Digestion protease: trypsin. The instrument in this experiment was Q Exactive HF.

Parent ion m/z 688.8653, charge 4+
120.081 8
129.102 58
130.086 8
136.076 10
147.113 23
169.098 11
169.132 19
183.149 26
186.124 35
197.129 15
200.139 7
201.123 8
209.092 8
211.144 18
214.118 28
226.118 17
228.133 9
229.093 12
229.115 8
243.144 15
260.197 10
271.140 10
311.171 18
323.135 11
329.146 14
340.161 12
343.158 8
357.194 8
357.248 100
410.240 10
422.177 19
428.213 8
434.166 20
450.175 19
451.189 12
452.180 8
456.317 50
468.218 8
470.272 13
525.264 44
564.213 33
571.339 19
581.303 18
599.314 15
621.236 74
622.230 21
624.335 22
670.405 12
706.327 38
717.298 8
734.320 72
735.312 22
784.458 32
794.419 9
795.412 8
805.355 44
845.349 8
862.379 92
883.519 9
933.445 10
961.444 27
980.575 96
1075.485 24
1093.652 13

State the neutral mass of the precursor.
2751.432 Da, found by subtracting 1.00728 from the m/z and multiplying the difference by 4.

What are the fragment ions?
357.248 -> y(3); 980.575 -> y(9); 862.379 -> b(9); 621.236 -> b(6); 734.320 -> b(7); 129.102 -> y(1)-18; 456.317 -> y(4); 525.264 -> internal-PVNVD; 805.355 -> b(8); 706.327 -> a(7); 186.124 -> internal-VN-28; 564.213 -> b(5); 784.458 -> y(7); 214.118 -> internal-VN; 961.444 -> b(10); 183.149 -> internal-IP-28; 1075.485 -> b(11); 147.113 -> y(1); 624.335 -> internal-PVNVDV; 422.177 -> a(4); 450.175 -> b(4); 169.132 -> internal-PV-28; 571.339 -> y(5); 211.144 -> internal-IP; 311.171 -> internal-PVN; 197.129 -> internal-PV; 243.144 -> internal-NK; 329.146 -> internal-NVD; 1093.652 -> y(10); 470.272 -> internal-NNKI; 670.405 -> y(6); 229.093 -> internal-NN; 410.240 -> internal-PVNV; 271.140 -> internal-GVN; 260.197 -> y(2); 933.445 -> a(10); 228.133 -> internal-AGV; 883.519 -> y(8); 229.115 -> internal-VE; 428.213 -> internal-VNVD; 845.349 -> b(9)-17; 130.086 -> y(1)-17; 343.158 -> internal-NVE; 717.298 -> b(7)-17; 201.123 -> internal-VE-28

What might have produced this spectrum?
[Gln->pyro-Glu]-QSNHNGLAGVNVENNKIPVNVDVPIK
Estimated confidence: near certain, 99%

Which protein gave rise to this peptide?
Uncharacterized protein (AFUA_4G09310, Q4WPH8, Aspergillus fumigatus), residues 157 to 182.